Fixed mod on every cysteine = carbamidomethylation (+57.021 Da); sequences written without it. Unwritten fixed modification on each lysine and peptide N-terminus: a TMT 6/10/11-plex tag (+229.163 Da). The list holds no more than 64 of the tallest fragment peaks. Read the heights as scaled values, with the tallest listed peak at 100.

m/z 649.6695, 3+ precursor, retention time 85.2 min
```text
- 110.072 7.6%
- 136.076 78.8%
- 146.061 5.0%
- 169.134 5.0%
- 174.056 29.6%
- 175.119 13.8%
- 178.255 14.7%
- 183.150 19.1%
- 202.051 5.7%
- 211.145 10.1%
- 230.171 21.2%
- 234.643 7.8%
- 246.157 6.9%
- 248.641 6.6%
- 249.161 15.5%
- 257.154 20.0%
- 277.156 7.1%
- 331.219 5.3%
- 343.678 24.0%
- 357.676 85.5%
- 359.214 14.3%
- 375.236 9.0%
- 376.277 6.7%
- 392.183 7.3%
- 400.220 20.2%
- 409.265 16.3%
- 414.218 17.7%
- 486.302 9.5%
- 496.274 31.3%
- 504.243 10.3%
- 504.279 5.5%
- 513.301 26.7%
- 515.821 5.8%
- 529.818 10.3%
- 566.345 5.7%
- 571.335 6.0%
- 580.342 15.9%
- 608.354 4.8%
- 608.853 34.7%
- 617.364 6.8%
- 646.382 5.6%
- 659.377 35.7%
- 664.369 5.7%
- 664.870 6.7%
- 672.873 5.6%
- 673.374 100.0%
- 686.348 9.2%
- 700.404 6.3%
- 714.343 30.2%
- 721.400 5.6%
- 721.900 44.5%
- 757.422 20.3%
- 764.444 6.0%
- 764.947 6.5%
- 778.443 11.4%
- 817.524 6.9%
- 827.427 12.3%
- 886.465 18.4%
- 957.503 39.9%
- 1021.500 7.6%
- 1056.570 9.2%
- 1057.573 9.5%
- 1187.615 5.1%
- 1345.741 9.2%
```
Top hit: EHW[+31.9898]LVAEGM[+15.9949]LESLR 90%
Mods: dioxidation on W3 and oxidation on M9; Elemental formula: C82[13C]4H136N21[15N]O27S; Calculated monoisotopic mass: 1945.9771 Da; Error: +4.9 ppm; Matched intensity: 36%; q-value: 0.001; Species: Desulfitobacterium hafniense; Neutral mass: 1945.987 Da
Fragment annotation: [(357.676, "b3^2"), (957.503, "y9-CH4SO"), (496.274, "b2"), (714.343, "b3"), (230.171, "cleaved tag"), (757.422, "y7-CH4SO"), (886.465, "y8-CH4SO"), (414.218, "b4^2"), (359.214, "b1"), (175.119, "y1"), (827.427, "b4"), (1057.573, "y10-CH4SO 13C"), (686.348, "a3"), (1056.570, "y10-CH4SO"), (375.236, "y3"), (110.072, "imm. H"), (1021.500, "y9"), (617.364, "y5"), (248.641, "b2^2"), (700.404, "y6-CH4SO"), (504.279, "y4"), (331.219, "a1")]

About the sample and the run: This one is from Desulfitobacterium hafniense DCB-2. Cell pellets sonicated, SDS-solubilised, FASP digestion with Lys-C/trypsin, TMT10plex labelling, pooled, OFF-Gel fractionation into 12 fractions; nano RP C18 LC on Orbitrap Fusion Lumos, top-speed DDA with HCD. Sample conditions: strain: DCB-2; material: cells; extract: OFF-Gel peptide fraction; fraction: 03. Digestion protease: trypsin. The mass spectrometer used was Orbitrap Fusion Lumos, with HCD as the fragmentation method.